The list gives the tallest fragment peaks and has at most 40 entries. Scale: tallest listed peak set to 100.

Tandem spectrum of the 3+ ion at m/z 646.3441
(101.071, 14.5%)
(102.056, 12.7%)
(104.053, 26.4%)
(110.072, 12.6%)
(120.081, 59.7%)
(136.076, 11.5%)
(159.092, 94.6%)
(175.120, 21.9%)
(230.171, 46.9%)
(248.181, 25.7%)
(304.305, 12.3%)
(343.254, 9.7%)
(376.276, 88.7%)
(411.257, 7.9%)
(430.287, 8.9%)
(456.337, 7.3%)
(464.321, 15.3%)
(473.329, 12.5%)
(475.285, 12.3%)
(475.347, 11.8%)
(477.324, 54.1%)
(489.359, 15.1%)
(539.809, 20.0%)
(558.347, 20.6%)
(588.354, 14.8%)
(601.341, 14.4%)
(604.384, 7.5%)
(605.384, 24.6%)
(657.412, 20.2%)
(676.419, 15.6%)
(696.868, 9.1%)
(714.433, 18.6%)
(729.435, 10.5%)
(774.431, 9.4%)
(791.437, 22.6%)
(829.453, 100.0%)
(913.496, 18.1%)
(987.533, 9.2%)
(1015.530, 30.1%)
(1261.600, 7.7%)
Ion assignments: 376.276 y1, 477.324 y2, 605.384 y3, 676.419 y4, 343.254 b1, 601.341 b3, 714.433 b4, 829.453 b5, 1015.530 b6, 1261.600 b8, 588.354 y3-NH3, 774.431 y5-NH3, 987.533 a6, 101.071 Q immonium, 102.056 E immonium, 104.053 M immonium, 159.092 W immonium, 230.171 tag ion
Peptide call: [+229.1629]-LEELDWMDAQTK[+229.1629] [very high, 99%]
Modified residues: a TMT 6/10/11-plex tag on the N-terminus and a TMT 6/10/11-plex tag on K12; Elemental formula: C80[13C]8H139N17[15N]2O27S; Theoretical neutral mass: 1936.0018 Da; Matched intensity: 62%; Cleavages seen: 9 of 11; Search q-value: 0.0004; Protein: Endothelin-converting enzyme-like 1 (Ecel1, Q9JHL3); Protein positions: 485-496; Species: Rattus norvegicus; Observed mass: 1936.010 Da; Order taken from the database: M7-D8

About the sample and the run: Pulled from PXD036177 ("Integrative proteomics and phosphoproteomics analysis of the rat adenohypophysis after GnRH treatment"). Biological source: Rattus norvegicus. Sample conditions: material: adenohypophysis; multiplexed conditions: negative control and GnRH (gonadorelin) treated. Enzymatic digestion was performed using trypsin. Run on Q Exactive HF, fragmented with HCD.